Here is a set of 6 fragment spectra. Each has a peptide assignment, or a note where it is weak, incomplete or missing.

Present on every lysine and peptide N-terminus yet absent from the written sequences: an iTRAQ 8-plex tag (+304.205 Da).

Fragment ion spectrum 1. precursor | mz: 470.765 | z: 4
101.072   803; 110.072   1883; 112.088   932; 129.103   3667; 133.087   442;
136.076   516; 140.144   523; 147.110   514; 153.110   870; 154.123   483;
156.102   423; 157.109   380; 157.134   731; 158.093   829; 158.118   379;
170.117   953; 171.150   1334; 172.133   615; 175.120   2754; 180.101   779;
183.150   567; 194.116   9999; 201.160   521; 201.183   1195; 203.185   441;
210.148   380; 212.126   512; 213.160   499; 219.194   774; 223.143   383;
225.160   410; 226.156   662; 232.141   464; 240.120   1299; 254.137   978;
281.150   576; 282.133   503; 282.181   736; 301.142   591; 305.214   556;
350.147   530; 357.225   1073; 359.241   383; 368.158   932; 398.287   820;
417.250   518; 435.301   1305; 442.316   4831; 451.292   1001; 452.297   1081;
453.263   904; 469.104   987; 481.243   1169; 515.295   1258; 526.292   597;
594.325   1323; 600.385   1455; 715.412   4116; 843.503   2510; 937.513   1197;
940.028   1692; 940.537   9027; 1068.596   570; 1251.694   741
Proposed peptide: RGFSANSARLPGVSR selected as M+1, probability 0.30; alternatively RGFSAN[Deamidated]SARLPGVSR, probability 0.10
Annotated peaks for the first candidate:
m/z 112.088: imm R-NH3
m/z 157.109: y1-H2O
m/z 158.093: y1-NH3
m/z 175.120: y1
m/z 305.214: intact tag
m/z 515.295: y5
m/z 937.513: b6
m/z 940.028: prec 2+
m/z 940.537: prec 2+ isotope
m/z 1251.694: b9

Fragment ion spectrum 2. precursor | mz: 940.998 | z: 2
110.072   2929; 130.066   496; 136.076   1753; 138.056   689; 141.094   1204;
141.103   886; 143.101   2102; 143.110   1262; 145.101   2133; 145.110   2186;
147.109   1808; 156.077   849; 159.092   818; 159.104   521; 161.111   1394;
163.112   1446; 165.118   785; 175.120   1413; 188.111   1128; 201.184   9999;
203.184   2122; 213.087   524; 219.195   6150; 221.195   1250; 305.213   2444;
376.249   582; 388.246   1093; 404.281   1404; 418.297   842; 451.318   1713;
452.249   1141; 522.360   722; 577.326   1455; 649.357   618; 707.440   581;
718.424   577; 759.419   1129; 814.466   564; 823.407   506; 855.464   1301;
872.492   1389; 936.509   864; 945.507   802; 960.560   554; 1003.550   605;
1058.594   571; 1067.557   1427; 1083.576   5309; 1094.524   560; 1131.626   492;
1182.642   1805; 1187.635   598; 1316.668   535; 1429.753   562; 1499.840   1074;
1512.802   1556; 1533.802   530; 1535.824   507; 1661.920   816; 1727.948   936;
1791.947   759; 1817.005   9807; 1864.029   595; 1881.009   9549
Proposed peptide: M[Oxidation]LEEIMKYEA, probability 0.90
Chemical formula: C69[13C]14H137N17[15N]2O25S2 | Bond coverage: 8 of 9 | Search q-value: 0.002 | Organism: Homo sapiens | Order not shown by the fragments: Y8-E9
Annotated peaks:
m/z 136.076: imm Y
m/z 305.213: intact tag
m/z 452.249: b1
m/z 759.419: b4-CH4SO
m/z 814.466: y4
m/z 823.407: b4
m/z 936.509: b5
m/z 945.507: y5
m/z 1003.550: b6-CH4SO
m/z 1058.594: y6
m/z 1067.557: b6
m/z 1187.635: y7
m/z 1316.668: y8
m/z 1429.753: y9
m/z 1499.840: b7
m/z 1727.948: b9-CH4SO
m/z 1791.947: b9
m/z 1881.009: prec

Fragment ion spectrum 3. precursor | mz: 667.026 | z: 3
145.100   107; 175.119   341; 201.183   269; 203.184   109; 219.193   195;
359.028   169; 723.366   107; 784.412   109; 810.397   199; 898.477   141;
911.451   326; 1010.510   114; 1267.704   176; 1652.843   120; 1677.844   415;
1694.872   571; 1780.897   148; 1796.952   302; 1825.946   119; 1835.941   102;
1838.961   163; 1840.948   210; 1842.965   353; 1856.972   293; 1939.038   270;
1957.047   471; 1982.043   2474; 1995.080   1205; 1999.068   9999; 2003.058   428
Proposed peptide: GAP[Oxidation]GERGRP[Oxidation]GLP[Oxidation]GAAGAR, probability 0.35
Annotated peaks:
m/z 175.119: y1
m/z 898.477: y10
m/z 1267.704: y13
m/z 1999.068: prec

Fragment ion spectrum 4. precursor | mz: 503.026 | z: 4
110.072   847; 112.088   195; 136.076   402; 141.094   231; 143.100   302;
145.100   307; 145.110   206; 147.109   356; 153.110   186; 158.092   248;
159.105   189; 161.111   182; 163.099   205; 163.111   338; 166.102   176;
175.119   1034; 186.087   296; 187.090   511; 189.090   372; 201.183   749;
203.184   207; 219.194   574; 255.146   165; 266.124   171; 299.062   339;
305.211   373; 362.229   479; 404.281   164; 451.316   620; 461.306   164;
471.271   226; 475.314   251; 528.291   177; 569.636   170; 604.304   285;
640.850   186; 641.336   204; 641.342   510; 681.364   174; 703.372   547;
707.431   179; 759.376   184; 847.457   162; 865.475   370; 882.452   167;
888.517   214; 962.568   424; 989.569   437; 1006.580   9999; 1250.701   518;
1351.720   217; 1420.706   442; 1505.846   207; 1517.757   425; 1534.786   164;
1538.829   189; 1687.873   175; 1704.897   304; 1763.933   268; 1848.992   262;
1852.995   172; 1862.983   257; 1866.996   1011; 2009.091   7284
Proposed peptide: GLPGERGRP[Oxidation]GAP[Oxidation]GPAGAR, probability 0.35
Annotated peaks:
m/z 112.088: imm R-NH3
m/z 158.092: y1-NH3
m/z 175.119: y1
m/z 305.211: intact tag
m/z 362.229: b1
m/z 471.271: y5
m/z 475.314: b2
m/z 528.291: y6
m/z 569.636: b15 3+
m/z 640.850: b10-NH3 2+
m/z 641.336: y7
m/z 759.376: y16-NH3 2+
m/z 882.452: y10
m/z 1351.720: b11-NH3
m/z 1420.706: y15-NH3
m/z 1517.757: y16-NH3
m/z 1534.786: y16
m/z 1538.829: b13
m/z 1763.933: b16
m/z 2009.091: prec

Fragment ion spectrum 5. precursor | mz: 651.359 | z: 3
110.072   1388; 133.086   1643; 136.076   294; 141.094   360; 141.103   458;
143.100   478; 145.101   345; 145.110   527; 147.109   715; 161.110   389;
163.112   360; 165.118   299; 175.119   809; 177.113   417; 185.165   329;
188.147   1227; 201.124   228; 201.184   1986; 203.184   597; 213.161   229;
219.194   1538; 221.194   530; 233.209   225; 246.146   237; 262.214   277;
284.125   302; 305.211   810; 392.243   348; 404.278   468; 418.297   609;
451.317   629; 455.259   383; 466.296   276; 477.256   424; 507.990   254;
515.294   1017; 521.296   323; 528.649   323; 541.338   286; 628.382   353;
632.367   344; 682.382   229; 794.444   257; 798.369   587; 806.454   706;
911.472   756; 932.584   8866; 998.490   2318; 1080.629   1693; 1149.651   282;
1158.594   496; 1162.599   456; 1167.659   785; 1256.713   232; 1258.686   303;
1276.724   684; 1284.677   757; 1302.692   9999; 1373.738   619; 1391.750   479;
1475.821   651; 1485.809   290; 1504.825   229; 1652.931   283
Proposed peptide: NNKDSHSLTTNI, probability 0.70
Annotated peaks:
m/z 110.072: imm H
m/z 246.146: y2
m/z 305.211: intact tag
m/z 515.294: b2-H2O
m/z 794.444: b9-H2O 2+
m/z 1080.629: b4
m/z 1149.651: b5-H2O
m/z 1167.659: b5
m/z 1373.738: b7-H2O
m/z 1391.750: b7
m/z 1504.825: b8

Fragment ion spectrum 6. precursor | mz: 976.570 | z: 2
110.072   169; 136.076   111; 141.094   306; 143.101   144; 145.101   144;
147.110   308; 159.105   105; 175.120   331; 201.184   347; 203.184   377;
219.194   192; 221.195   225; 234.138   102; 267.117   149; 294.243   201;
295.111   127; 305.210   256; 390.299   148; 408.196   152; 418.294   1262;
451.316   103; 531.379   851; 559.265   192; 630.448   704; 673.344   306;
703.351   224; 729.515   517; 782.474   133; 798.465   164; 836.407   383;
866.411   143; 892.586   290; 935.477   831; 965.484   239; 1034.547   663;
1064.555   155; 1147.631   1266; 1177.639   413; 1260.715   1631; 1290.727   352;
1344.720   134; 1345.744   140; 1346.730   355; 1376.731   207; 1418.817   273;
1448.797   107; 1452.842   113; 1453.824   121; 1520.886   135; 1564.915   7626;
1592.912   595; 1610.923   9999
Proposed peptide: ILEHRQQRIAEVR, probability 0.20; alternatively LLRDADDLQ[Deamidated]KR, probability 0.10
Annotated peaks for the first candidate:
m/z 110.072: imm H
m/z 175.120: y1
m/z 305.210: intact tag
m/z 390.299: a1
m/z 418.294: b1
m/z 531.379: b2

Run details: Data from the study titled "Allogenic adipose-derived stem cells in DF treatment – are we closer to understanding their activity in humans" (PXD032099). Sampled organism(s): Homo sapiens. A non-randomized clinical trial compared topical allogeneic adipose-derived stem cells in fibrin gel with fibrin gel alone for neuropathic diabetic foot ulcers. Wound scrapings from a subset of patients in each group were collected before (day 0) and one week after (day 7) application and profiled by iTRAQ proteomics to find proteins linked to healing. Proteolysis: trypsin. Measurements were performed with Q Exactive as the instrument. Fragments with a clear isotope pattern were recalculated as singly charged ions.